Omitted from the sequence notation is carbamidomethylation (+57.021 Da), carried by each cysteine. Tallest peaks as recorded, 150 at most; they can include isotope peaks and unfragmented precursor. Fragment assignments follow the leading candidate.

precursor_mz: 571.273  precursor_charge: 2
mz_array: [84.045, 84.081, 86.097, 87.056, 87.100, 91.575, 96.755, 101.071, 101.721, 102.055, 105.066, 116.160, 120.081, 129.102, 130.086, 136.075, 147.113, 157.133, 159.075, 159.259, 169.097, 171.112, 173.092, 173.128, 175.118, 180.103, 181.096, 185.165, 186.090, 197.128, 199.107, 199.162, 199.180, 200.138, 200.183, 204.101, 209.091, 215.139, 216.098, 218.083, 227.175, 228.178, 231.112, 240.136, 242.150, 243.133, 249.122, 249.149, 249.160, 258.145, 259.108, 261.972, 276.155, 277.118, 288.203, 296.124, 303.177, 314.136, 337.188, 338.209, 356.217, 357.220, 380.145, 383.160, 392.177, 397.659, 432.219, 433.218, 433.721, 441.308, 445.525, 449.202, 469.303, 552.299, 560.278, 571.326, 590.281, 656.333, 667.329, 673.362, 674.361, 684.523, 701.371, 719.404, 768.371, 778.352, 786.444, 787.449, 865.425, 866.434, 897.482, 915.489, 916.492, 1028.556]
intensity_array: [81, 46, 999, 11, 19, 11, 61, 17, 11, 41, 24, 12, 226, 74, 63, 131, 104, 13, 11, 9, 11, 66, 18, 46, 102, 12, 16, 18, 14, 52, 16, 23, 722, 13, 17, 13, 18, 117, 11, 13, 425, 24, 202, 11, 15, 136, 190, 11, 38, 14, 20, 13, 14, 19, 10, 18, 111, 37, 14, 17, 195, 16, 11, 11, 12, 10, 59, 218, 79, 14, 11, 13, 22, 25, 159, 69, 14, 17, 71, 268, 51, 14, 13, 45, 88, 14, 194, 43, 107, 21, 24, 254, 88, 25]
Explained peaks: {"84.05": "immonium E-H2O", "84.08": "immonium K-NH3", "86.10": "immonium L/I", "87.10": "immonium L/I isotope", "102.06": "a1", "120.08": "immonium F", "129.10": "y1-H2O", "130.09": "y1-NH3", "136.08": "immonium Y", "147.11": "y1", "249.12": "a2", "258.15": "y2-H2O", "259.11": "b2-H2O", "276.16": "y2", "277.12": "b2", "296.12": "int PTD-H2O", "314.14": "int PTD", "380.15": "int TDY", "433.22": "y7 2+", "433.72": "y7 2+ isotope", "552.30": "y4", "590.28": "int PTDYL", "667.33": "y5", "768.37": "y6", "865.43": "y7", "866.43": "y7 isotope"}
ID: EFPTDYLEK
Confidence: secure
Monoisotopic mass: 1140.5339 Da; Explained intensity: 40%; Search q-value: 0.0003; Protein: phenylalanine--tRNA ligase (TRIADDRAFT_27353, B3S1P5); Residues: 283-291
Further peaks fit a co-eluting peptide: LLEILQEQR (2+, m/z 571.33): y1 175.12, b2 227.18, y2 303.18, b3 356.22, y3 432.22, b4 469.30, y4 560.28, y5 673.36, y6 786.44, y7 915.49

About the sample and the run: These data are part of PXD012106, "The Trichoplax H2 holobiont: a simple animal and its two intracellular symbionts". Species of origin: Trichoplax sp. H2. Recorded for this sample: material: whole animals. Proteins were digested with trypsin. Fragment spectra were generated by HCD and measured on Q Exactive.